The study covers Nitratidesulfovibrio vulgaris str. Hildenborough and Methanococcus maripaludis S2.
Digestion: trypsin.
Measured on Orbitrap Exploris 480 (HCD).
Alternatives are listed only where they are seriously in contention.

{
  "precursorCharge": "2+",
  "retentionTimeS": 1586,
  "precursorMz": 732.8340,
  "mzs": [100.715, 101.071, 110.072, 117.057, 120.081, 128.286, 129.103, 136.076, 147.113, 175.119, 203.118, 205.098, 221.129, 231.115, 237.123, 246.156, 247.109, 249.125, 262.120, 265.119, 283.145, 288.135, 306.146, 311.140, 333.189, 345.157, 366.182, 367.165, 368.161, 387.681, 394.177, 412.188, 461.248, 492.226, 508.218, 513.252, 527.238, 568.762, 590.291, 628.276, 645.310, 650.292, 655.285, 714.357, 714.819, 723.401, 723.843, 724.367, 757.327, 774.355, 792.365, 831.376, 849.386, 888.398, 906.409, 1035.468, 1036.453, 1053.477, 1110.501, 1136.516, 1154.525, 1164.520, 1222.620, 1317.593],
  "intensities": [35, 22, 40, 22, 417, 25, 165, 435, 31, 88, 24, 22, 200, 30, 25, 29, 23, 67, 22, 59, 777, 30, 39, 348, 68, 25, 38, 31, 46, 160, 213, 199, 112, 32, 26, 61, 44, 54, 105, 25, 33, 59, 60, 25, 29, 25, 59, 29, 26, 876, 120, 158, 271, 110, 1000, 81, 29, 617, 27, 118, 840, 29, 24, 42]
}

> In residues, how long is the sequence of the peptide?
The peptide has 12 residues.

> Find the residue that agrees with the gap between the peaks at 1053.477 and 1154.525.
The separation is 101.048, consistent with threonine (T) at residue mass 101.048.

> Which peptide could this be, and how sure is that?
1) FYTYGGWEQSAR (confident, 99%)

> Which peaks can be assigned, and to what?
101.071 is Imm-Q, 120.081 is Imm-F, 136.076 is Imm-Y, 175.119 is y1, 237.123 is internal YT-CO, 246.156 is y2, 247.109 is internal YT-H2O, 265.119 is internal YT, 283.145 is a2, 311.140 is b2, 333.189 is y3, 394.177 is b3-H2O, 412.188 is b3, 461.248 is y4, 527.238 is y9²⁺, 568.762 is y10-H2O²⁺, 590.291 is y5, 650.292 is y11-H2O²⁺, 1035.468 is y9-H2O, 1036.453 is y9-NH3, 1053.477 is y9, 1136.516 is y10-H2O, 1154.525 is y10, 1317.593 is y11